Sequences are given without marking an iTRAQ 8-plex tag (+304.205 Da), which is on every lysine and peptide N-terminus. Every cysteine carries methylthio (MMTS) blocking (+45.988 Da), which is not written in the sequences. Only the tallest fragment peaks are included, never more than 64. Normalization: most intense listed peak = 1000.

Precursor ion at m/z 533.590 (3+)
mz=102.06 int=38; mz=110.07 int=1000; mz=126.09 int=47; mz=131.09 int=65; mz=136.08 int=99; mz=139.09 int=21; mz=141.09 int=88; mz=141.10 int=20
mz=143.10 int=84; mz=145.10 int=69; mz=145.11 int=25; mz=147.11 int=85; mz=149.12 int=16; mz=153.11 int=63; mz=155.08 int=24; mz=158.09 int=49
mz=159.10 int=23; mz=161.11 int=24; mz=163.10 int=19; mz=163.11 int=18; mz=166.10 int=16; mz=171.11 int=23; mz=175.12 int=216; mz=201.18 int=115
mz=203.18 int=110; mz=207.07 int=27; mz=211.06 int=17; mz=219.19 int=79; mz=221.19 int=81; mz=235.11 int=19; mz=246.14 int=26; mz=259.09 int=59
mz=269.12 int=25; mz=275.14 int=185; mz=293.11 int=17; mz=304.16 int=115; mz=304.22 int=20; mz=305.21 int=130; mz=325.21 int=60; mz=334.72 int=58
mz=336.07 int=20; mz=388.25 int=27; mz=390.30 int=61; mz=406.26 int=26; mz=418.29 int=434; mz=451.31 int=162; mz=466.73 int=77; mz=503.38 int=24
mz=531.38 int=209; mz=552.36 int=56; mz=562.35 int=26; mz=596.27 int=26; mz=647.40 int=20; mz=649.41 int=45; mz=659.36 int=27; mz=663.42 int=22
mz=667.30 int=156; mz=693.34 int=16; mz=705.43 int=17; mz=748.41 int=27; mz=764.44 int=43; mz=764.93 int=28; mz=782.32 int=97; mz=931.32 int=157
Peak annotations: y1 +R = 175.12; y2 +E = 304.16; y4 +YE = 596.27; y5 +A = 667.30; y6 +N(+0.98) = 782.32; y7 +C = 931.32; b1 +L = 418.29; b2 +L = 531.38; b3^2 +H = 334.72; b5^2 +CN(+0.98) = 466.73; y1-17 = 158.09; a1 = 390.30; a2 = 503.38; internal-AY = 235.11; internal-EE = 259.09; internal-YE = 293.11; imm(E) = 102.06; imm(H) = 110.07; imm(Y) = 136.08
Peptide: LLHCN(+0.98)AYEER (confidence 99%)
Calculated monoisotopic mass: 1597.7536 Da | Source protein: Prostasin (Prss8, A0A0V1EDE7) | Position in protein: 46-55 | Observed mass: 1597.748 Da

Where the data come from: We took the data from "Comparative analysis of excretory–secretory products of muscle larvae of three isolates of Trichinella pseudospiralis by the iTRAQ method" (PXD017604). Source species: Trichinella pseudospiralis. Conditions of this sample: material: excretory-secretory products of muscle larvae; time: muscle larva stage; isolates mixed: USA, Australia, Russia (2 channels each). Proteolytic enzyme: trypsin. Which instrument? Q Exactive.